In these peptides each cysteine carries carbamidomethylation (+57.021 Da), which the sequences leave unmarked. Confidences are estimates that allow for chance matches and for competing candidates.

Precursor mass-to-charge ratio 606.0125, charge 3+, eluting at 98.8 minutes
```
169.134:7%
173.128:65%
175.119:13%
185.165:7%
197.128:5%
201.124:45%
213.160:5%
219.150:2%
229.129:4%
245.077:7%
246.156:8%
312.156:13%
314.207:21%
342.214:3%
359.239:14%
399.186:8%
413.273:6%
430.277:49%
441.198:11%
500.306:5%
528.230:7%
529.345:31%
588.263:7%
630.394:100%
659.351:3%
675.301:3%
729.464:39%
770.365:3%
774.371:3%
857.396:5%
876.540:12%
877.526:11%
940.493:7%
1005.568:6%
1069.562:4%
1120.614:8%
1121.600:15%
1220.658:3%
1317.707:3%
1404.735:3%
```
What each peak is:
169.134	internal PV-CO
173.128	a2
175.119	y1
185.165	internal VL-CO
197.128	internal PV
201.124	b2
213.160	internal VL
229.129	y2-NH3
245.077	internal DE
246.156	y2
312.156	internal PVD
314.207	b3
342.214	y3-NH3
359.239	y3
399.186	internal SPVD
413.273	b4
430.277	y4
441.198	internal PVDE
500.306	b5
529.345	y5
588.263	internal PVDEF
630.394	y6
729.464	y7
876.540	y8
940.493	b9
1005.568	y9
1069.562	b10-H2O
1120.614	y10
Peptide: TVLVSPVDEFVTVALAR
Estimated confidence: secure, 99%
Mods: none
Elemental formula: C83H138N20O25
Theoretical neutral mass: 1815.0142 Da
Error: +0.8 ppm
Bonds covered: 14 of 16
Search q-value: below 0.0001
Observed mass: 1815.016 Da
Order not shown by the fragments: T1-V2, P6-V7

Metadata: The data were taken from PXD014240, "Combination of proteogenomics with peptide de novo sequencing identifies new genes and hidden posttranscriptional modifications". Sampled organism(s): Sordaria macrospora. Sample conditions: strain: R19027 (wild type); genotype: wild type; genome: PRJNA391581; material: mycelium; time: 7 days; medium: BMM liquid medium; method: trypsin digestion, pH 8. The enzyme used for digestion was trypsin.